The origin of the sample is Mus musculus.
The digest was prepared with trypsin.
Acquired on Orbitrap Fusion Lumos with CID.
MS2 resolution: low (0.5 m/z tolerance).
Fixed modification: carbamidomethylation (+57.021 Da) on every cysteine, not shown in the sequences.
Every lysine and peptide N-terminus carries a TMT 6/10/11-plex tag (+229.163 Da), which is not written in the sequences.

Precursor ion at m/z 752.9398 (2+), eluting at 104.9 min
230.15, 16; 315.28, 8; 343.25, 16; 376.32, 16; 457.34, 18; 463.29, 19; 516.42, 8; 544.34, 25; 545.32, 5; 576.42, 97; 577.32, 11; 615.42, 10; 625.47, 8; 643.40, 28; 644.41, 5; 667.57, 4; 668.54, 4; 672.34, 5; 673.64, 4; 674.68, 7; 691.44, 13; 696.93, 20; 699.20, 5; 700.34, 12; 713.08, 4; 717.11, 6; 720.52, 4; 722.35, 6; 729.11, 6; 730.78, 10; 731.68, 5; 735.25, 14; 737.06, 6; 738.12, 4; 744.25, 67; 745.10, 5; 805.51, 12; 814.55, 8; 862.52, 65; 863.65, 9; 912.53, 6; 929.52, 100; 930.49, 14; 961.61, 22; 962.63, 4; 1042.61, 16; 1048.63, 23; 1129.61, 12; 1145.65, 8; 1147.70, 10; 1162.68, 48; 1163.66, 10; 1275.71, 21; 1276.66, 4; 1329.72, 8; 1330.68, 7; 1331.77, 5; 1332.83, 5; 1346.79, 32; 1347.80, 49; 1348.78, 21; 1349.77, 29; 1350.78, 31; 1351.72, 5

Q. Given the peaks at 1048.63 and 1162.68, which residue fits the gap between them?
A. Gap: 114.05 | Match: asparagine (N) | Residue mass: 114.04

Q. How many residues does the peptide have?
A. 10 residues.

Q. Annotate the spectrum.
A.
315.28 → a1
343.25 → b1
376.32 → y1
457.34 → b2
463.29 → y2
516.42 → a3
544.34 → b3
545.32 → b3 isotope
576.42 → y3
577.32 → y3 isotope
615.42 → a4
625.47 → b4-H2O
643.40 → b4
644.41 → b4 isotope
691.44 → y4
700.34 → b5
744.25 → precursor-H2O++
805.51 → y5
814.55 → b6
862.52 → y6
863.65 → y6 isotope
912.53 → b7-NH3
929.52 → b7
930.49 → b7 isotope
961.61 → y7
962.63 → y7 isotope
1042.61 → b8
1048.63 → y8
1129.61 → b9
1145.65 → y9-NH3
1162.68 → y9
1163.66 → y9 isotope

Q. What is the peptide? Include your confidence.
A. LNSVGNDLSK (confidence 99%)

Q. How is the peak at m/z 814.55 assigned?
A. The peak at m/z 814.55 is the ion b6, which here means the first 6 residues (LNSVGN), charge 1+.

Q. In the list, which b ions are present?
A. b1, b2, b3, b4, b5, b6, b7, b8 and b9.

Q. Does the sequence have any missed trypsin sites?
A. There are none.